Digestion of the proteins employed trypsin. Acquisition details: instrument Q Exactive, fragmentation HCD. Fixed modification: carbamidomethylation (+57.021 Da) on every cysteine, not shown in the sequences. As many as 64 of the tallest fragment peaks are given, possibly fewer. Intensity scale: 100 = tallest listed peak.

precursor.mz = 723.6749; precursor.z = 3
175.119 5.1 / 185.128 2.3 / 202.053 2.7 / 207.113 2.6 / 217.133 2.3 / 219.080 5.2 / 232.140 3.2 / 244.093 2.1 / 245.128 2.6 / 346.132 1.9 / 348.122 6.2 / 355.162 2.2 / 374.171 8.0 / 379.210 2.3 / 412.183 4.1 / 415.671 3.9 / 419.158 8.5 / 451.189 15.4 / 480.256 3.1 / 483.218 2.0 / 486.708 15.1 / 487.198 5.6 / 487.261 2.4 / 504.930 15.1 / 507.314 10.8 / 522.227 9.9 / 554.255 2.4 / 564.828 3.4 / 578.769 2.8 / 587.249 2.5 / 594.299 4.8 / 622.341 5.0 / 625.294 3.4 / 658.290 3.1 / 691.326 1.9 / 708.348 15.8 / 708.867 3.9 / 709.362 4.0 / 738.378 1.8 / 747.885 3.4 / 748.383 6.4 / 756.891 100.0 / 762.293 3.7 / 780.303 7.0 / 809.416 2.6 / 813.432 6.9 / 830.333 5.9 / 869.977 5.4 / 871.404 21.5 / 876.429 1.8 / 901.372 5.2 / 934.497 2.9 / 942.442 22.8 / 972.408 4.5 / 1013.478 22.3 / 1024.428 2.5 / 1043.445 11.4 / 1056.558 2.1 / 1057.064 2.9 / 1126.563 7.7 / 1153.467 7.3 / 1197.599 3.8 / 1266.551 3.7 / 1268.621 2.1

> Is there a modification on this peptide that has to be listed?
Yes (oxidation on M2).

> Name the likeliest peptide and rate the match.
AM(+15.99)EAPAAGDAAALAAYNNTFGR
Confidence: 0.99

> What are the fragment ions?
y1 (175.119), b2 (219.080), y2 (232.140), AGD internal (244.093), b3 (348.122), b4-CH4SO (355.162), y3 (379.210), PAAGD internal (412.183), b4 (419.158), y4 (480.256), PAAGDA internal (483.218), b6 (587.249), y5 (594.299), b7 (658.290), y6 (708.348), b9 (830.333), y7 (871.404), b10 (901.372), y8 (942.442), b11 (972.408), y9 (1013.478), b12 (1043.445), y10 (1126.563), y11 (1197.599)

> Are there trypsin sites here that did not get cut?
It has none.

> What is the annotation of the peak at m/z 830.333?
At m/z 830.333 the ion is b9, which denotes the first 9 residues (AMEAPAAGD), charge 1+.

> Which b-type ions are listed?
b2, b3, b4, b6, b7, b9, b10, b11 and b12.

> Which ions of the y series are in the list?
y1, y2, y3, y4, y5, y6, y7, y8, y9, y10 and y11.